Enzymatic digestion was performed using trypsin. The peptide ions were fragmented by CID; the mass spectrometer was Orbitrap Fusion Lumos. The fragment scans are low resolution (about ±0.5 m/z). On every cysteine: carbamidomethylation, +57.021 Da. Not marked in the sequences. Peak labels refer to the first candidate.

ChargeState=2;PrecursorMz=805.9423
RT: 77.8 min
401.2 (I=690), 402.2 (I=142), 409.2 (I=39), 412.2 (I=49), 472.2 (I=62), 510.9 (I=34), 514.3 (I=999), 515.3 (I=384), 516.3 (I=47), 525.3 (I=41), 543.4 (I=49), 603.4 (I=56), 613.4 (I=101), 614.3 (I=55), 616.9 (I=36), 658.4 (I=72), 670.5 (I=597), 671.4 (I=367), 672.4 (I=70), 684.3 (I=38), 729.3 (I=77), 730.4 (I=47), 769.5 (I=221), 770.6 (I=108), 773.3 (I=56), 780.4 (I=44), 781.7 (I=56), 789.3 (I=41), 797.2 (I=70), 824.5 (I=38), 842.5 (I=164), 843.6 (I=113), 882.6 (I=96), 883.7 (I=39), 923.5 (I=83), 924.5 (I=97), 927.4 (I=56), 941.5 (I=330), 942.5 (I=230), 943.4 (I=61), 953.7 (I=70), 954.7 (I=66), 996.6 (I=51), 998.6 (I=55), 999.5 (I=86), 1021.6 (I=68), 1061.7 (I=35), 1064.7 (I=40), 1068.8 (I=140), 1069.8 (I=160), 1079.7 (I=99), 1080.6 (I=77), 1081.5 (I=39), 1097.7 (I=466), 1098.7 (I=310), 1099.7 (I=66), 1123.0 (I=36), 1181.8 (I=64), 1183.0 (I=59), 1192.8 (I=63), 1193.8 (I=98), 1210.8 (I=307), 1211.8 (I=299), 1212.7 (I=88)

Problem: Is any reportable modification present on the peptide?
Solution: No modifications to list.

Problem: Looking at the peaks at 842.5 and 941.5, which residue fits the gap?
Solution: The residue mass of valine (V) is 99.1, which matches the gap of 99.0.

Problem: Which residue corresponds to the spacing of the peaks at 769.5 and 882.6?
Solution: Here the gap is 113.1, a match for leucine or isoleucine (L/I) with its residue mass of 113.1.

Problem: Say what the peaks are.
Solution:
- y3, 401.2
- y4, 514.3
- y5, 613.4
- y6, 670.5
- y7, 769.5
- y8, 882.6
- y9, 953.7
- y10, 1068.8
- y11, 1181.8
- b6, 543.4
- b7, 658.4
- b8, 729.3
- b9, 842.5
- b10, 941.5
- b11, 998.6
- b12, 1097.7
- b13, 1210.8
- b5-H2O, 412.2
- b6-H2O, 525.3
- b9-H2O, 824.5
- b10-H2O, 923.5
- b12-H2O, 1079.7
- b13-H2O, 1192.8
- y4 M+1, 515.3
- b8 M+1, 730.4
- y7 M+1, 770.6
- b9 M+1, 843.6
- y8 M+1, 883.7
- b10 M+1, 942.5
- b12-H2O M+1, 1080.6
- b12 M+1, 1098.7
- y11 M+1, 1183.0

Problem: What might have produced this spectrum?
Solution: GSGDLLDALVGVLPER (confidence 0.99)

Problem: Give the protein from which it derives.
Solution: GTPase Der (engA, A0A9X5R4A1), residues 165 to 180.